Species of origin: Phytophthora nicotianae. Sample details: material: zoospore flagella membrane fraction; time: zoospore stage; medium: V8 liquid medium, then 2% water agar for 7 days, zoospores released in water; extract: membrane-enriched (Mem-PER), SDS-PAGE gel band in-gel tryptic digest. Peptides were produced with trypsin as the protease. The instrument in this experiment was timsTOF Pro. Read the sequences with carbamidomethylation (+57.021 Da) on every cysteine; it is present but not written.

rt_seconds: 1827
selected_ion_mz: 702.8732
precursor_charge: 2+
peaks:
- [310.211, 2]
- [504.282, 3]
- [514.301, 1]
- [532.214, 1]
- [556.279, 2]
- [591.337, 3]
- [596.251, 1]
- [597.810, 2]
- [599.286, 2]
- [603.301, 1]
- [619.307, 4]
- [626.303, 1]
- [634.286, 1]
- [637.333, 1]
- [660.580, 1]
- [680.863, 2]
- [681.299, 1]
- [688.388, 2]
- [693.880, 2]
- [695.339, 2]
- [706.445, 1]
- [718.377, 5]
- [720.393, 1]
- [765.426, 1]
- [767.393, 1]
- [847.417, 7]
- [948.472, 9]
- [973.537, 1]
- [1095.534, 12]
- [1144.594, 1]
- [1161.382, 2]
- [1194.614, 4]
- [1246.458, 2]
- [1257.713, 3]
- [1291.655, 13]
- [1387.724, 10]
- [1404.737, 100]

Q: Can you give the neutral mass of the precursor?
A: 1403.732 Da, the result of (m/z minus 1.00728) times 2.

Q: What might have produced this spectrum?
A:
* LPVFTEVEVSRE [0.99]

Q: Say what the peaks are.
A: 310.211: b_3 | 597.810: y_10^2 | 619.307: y_5 | 637.333: y_11-H2O^2 | 693.880: prec-H2O^2 | 718.377: y_6 | 847.417: y_7 | 948.472: y_8 | 1095.534: y_9 | 1194.614: y_10 | 1291.655: y_11 | 1404.737: prec

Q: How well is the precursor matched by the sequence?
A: The theoretical m/z is 702.8721, which gives an error of +1.6 ppm.

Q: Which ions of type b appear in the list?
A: b3.

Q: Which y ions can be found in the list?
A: y5, y6, y7, y8, y9, y10 and y11.

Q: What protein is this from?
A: H-or Na-translocating F-type (AM587_10013123, A0A0W8D0N0), residues 103 to 114 (not unique: other genes encoding it, 1).